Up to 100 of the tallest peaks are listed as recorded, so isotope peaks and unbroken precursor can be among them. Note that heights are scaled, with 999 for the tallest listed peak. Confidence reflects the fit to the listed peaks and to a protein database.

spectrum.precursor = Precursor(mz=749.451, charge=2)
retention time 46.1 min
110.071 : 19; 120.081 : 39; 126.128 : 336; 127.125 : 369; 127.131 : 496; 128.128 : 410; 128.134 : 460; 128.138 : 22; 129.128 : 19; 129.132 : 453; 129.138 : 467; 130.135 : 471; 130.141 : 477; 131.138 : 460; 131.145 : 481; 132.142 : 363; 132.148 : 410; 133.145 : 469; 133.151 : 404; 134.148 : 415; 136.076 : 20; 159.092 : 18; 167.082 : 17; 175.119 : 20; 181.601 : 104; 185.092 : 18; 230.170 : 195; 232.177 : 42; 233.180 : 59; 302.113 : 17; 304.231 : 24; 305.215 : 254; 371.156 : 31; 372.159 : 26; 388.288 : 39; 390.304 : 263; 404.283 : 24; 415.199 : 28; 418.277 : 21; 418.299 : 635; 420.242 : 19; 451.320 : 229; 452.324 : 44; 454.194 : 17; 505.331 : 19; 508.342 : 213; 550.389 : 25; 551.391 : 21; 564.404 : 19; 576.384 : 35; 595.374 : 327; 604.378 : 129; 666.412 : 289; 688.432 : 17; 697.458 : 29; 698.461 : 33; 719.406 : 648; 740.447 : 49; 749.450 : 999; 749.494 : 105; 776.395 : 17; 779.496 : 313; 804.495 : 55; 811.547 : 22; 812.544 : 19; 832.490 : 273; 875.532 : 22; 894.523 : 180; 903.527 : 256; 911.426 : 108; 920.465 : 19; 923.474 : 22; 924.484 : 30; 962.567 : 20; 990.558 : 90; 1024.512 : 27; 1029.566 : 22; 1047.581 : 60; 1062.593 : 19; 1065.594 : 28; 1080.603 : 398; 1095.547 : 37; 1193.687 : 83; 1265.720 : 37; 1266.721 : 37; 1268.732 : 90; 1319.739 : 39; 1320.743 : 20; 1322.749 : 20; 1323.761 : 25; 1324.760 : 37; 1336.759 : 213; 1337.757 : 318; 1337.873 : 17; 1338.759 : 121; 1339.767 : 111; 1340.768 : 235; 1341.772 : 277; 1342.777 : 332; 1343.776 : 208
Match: (tmtpro)-IWDLASGK(tmtpro)
ID confidence: almost certain, 99%
Could also be: n/a
Modified residues: a TMTpro tag on the N-terminus and a TMTpro tag on K8
Intensity explained: 78%
Source protein: Pleiotropic regulator 1 (Plrg1, Q922V4)
Residues: 229-236
Species: Mus musculus
Stretches of unproven order: none
Fragment matches: 126.128 (reporter ion), 127.125 (reporter ion), 127.131 (reporter ion), 128.128 (reporter ion), 128.134 (reporter ion), 128.138 (reporter ion), 129.128 (reporter ion), 129.132 (reporter ion), 129.138 (reporter ion), 130.135 (reporter ion), 130.141 (reporter ion), 131.138 (reporter ion), 131.145 (reporter ion), 132.142 (reporter ion), 132.148 (reporter ion), 133.145 (reporter ion), 133.151 (reporter ion), 134.148 (reporter ion), 159.092 (W immonium), 302.113 (int(WD)), 305.215 (tag ion), 390.304 (a1), 415.199 (int(WDL)), 418.299 (b1), 451.320 (y1), 452.324 (y1 iso1), 508.342 (y2), 576.384 (a2), 595.374 (y3), 604.378 (b2), 666.412 (y4), 719.406 (b3), 740.447 (prec-H2O++), 749.450 (prec++), 779.496 (y5), 804.495 (a4), 832.490 (b4), 875.532 (a5), 894.523 (y6), 903.527 (b5), 962.567 (a6), 990.558 (b6), 1029.566 (b7-H2O), 1047.581 (b7), 1062.593 (y7-H2O), 1080.603 (y7)

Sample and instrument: Organism: Mus musculus. Reduction, alkylation, SP3 cleanup, trypsin/Lys-C digestion, TMTpro-16plex labelling, pooling, basic pH reverse-phase fractionation (24 fractions, 12 analysed), stage-tip desalting, LC-MS/MS on Orbitrap Eclipse. Sample details: multiplex: pooled TMTpro-16plex channels of mixed experimental conditions. enzyme=trypsin. Fragmentation was carried out by HCD, with Orbitrap Eclipse as the instrument.